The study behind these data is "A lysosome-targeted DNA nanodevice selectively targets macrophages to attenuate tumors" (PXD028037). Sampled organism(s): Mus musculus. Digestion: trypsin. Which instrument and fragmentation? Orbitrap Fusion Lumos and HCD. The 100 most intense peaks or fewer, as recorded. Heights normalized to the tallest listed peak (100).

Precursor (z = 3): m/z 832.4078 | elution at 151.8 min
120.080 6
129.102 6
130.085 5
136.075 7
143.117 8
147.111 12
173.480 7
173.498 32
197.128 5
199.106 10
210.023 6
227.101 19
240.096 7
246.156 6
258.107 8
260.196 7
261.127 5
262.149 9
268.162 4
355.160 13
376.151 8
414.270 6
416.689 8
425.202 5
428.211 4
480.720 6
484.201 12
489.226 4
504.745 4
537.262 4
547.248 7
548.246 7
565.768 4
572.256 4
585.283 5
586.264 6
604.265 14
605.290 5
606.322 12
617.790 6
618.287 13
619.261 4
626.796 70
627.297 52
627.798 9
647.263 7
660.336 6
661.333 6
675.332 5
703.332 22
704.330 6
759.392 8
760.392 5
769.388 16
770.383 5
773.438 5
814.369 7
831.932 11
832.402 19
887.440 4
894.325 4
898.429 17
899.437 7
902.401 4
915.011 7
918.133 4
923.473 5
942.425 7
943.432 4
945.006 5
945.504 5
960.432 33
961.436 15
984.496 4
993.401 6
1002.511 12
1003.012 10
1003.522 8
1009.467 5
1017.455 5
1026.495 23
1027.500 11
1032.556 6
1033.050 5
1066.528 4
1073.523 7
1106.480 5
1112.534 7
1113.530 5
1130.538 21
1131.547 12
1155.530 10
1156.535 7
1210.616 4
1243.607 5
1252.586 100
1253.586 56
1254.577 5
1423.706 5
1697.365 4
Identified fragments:
m/z 129.10: y1-H2O
m/z 130.09: y1-NH3
m/z 136.08: imm(Y)
m/z 147.11: y1
m/z 197.13: b2-CH4SO
m/z 199.11: int PE-CO
m/z 227.10: int PE
m/z 240.10: int EQ-H2O
m/z 258.11: int EQ
m/z 260.20: y2
m/z 261.13: b2
m/z 355.16: int PEQ
m/z 376.15: b3
m/z 428.21: int EQLG
m/z 484.20: int PEQE
m/z 504.75: y8-H2O 2+
m/z 604.27: b5
m/z 606.32: y5
m/z 617.79: y10-H2O 2+
m/z 618.29: y10-NH3 2+
m/z 626.80: y10 2+
m/z 627.30: y10 2+ isotope
m/z 627.80: y10 2+ 2nd isotope
m/z 647.26: int PEQEY
m/z 675.33: a6
m/z 703.33: b6
m/z 704.33: b6 isotope
m/z 759.39: y13-H2O 2+
m/z 769.39: y6
m/z 814.37: b7-H2O
m/z 832.40: p 3+
m/z 898.43: y7
m/z 899.44: y7 isotope
m/z 942.43: b8-H2O
m/z 943.43: b8-H2O isotope
m/z 960.43: b8
m/z 961.44: b8 isotope
m/z 1009.47: y8-NH3
m/z 1026.50: y8
m/z 1027.50: y8 isotope
m/z 1073.52: b9
m/z 1112.53: b10-H2O
m/z 1113.53: b10-H2O isotope
m/z 1130.54: b10
m/z 1131.55: b10 isotope
m/z 1155.53: y9
m/z 1156.54: y9 isotope
m/z 1243.61: b11
m/z 1252.59: y10
m/z 1253.59: y10 isotope
Peptide call: LM[Oxidation]DLDVEQLGIPEQEYSC[Carbamidomethyl]VIK (99%)
Modifications: oxidation on M2 and carbamidomethylation on C18 | Formula: C108H175N25O38S2 | Calculated mass: 2494.1971 Da | Mass error: +1.8 ppm | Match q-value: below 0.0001 | From protein: Proliferating cell nuclear antigen (Pcna, P17918) | Residues whose order the peaks leave open: L1-M2, L4-D5, E7-Q8, S17-V19